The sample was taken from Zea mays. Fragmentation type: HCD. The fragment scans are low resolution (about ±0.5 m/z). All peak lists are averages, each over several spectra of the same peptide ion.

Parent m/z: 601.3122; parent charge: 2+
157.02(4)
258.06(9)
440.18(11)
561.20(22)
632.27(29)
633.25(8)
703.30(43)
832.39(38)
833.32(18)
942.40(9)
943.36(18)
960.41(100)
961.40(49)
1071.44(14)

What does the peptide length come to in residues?
11 amino acid residues.

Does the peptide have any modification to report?
No, none.

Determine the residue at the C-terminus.
R, arginine.

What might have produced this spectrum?
IQQEAAVSAER
Reliability: very strong, 99%
Alternatives: none close

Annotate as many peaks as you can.
y9	960.41
y9 isotope	961.40
y7	703.30
y8	832.39
y6	632.27
y5	561.20
y8 isotope	833.32
y9-NH3	943.36
y10-NH3	1071.44
y9-H2O	942.40
y6 isotope	633.25
y1-H2O	157.02

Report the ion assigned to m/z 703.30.
You are looking at y7 at m/z 703.30, which corresponds to the last 7 residues (AAVSAER), charge 1+.